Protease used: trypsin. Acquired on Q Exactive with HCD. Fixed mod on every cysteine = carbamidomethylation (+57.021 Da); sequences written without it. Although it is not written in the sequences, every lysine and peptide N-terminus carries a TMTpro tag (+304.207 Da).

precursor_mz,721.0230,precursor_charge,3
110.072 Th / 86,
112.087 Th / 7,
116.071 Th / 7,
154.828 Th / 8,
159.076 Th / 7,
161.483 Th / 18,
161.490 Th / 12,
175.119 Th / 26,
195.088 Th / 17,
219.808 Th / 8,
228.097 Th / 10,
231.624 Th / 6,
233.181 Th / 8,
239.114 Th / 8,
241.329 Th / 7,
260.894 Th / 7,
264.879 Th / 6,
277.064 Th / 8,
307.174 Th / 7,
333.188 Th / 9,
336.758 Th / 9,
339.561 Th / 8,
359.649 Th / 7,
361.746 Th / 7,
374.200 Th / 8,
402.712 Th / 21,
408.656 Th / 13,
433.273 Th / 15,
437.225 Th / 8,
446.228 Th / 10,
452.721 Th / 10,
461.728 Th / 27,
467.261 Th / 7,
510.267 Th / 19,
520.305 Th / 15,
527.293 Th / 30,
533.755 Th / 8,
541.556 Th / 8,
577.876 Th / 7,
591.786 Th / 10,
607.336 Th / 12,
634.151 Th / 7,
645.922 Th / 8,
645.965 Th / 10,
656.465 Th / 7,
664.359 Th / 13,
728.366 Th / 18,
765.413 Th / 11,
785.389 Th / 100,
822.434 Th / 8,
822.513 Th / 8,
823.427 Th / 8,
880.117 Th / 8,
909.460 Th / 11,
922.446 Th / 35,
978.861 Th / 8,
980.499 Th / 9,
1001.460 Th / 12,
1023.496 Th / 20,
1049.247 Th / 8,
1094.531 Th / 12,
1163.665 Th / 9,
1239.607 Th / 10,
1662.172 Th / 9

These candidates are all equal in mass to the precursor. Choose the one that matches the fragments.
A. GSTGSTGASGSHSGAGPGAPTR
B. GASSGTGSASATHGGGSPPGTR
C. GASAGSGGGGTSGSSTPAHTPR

GASSGTGSASATHGGGSPPGTR, choice B. Matched ions (b and y): 3 for A, 18 for B and 3 for C.

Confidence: confident
Peaks accounted for:
785.389	y9
110.072	H immonium
922.446	y10
527.293	y5
461.728	y10++
175.119	y1
1023.496	y11
510.267	y5-NH3
728.366	y8
195.088	int(HG)
433.273	b2
520.305	b3
664.359	b5
607.336	b4
1094.531	y12
765.413	b6
909.460	b8
1239.607	b12
452.721	y10-H2O++
980.499	b9
333.188	y3
822.434	b7
239.114	int(TH)
112.087	R-NH3 immonium
159.076	int(AS)